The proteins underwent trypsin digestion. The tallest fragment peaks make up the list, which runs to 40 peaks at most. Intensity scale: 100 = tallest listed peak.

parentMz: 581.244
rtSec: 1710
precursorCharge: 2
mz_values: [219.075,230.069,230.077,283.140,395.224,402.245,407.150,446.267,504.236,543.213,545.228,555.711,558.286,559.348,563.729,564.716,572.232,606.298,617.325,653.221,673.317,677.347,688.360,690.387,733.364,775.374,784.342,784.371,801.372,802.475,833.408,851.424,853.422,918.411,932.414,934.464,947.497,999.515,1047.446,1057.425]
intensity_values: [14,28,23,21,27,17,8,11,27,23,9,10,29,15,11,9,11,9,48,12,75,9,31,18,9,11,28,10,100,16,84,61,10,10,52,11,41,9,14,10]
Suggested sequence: NDMQDYFTK
How sure: secure
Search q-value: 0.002; Measured neutral mass: 1160.473 Da; Order not fixed by the main ion series: F7-K9
Ion assignments:
801.37  y6
673.32  y5
932.41  y7
558.29  y4
784.34  y6-NH3
395.22  y3
230.08  b2
1047.45  y8
572.23  prec-H2O^2